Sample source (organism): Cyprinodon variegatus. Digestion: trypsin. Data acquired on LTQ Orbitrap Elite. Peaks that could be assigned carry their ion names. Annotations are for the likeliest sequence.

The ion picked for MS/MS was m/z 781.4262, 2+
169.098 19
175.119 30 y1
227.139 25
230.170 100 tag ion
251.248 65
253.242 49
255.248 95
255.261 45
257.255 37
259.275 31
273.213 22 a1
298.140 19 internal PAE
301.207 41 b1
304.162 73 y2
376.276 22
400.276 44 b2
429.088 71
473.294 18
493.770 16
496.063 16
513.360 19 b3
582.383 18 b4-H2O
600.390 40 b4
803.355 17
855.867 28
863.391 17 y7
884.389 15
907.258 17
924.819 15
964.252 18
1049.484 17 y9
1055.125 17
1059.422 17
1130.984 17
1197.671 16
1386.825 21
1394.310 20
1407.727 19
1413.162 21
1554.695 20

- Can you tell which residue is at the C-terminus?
  R, that is, arginine.

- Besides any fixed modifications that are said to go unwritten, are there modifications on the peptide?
  Yes (a TMT 6/10/11-plex tag on the N-terminus).

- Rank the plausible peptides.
  (tmt)-AVISVPAEFDER, firm

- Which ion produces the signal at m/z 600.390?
  m/z 600.390 corresponds to b4, i.e. the first 4 residues (AVIS), charge 1+.

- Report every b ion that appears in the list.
  b1, b2, b3 and b4.

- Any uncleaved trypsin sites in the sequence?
  Zero.